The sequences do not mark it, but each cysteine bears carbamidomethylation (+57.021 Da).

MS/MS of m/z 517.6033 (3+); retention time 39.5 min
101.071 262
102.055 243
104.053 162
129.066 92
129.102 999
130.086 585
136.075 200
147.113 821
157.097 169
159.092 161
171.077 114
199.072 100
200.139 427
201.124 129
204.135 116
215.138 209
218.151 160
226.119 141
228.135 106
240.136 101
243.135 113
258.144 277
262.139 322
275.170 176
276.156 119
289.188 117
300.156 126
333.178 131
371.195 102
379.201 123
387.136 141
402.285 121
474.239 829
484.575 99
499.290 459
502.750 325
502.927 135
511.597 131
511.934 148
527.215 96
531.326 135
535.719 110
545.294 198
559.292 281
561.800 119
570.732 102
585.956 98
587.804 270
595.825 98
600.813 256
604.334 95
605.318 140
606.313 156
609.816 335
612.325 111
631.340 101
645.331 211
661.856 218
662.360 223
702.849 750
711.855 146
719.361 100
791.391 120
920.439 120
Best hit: RRSVTMTDGLTADK (99%)
Modified residues: none
Chemical formula: C62H111N21O23S
Theoretical neutral mass: 1549.7882 Da
Error: -0.1 ppm
Intensity explained: 47%
Cleavages seen: 7 of 13
Observed mass: 1549.788 Da
Peak labels:
101.071 262 n/a
102.055 243 n/a
104.053 162 imm. M
129.066 92 n/a
129.102 999 y(1)-H2O
130.086 585 y(1)-NH3
136.075 200 n/a
147.113 821 y(1)
157.097 169 n/a
159.092 161 n/a
171.077 114 n/a
199.072 100 n/a
200.139 427 n/a
201.124 129 n/a
204.135 116 n/a
215.138 209 n/a
218.151 160 n/a
226.119 141 n/a
228.135 106 n/a
240.136 101 n/a
243.135 113 n/a
258.144 277 n/a
262.139 322 y(2)
275.170 176 n/a
276.156 119 n/a
289.188 117 n/a
300.156 126 n/a
333.178 131 y(3)
371.195 102 n/a
379.201 123 n/a
387.136 141 n/a
402.285 121 n/a
474.239 829 b(8)++
484.575 99 n/a
499.290 459 n/a
502.750 325 b(9)++
502.927 135 n/a
511.597 131 prec-H2O+++
511.934 148 prec-H2O+++ isotope
527.215 96 n/a
531.326 135 n/a
535.719 110 n/a
545.294 198 n/a
559.292 281 b(10)++
561.800 119 n/a
570.732 102 n/a
585.956 98 n/a
587.804 270 n/a
595.825 98 n/a
600.813 256 b(11)-H2O++
604.334 95 y(6)
605.318 140 n/a
606.313 156 n/a
609.816 335 b(11)++
612.325 111 n/a
631.340 101 n/a
645.331 211 b(12)++
661.856 218 n/a
662.360 223 n/a
702.849 750 b(13)++
711.855 146 n/a
719.361 100 y(7)
791.391 120 n/a
920.439 120 n/a

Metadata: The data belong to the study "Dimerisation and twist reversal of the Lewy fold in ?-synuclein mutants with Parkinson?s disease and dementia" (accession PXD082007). The biological source of the sample is Homo sapiens. Digestion protease: trypsin. Spectra were acquired by HCD fragmentation.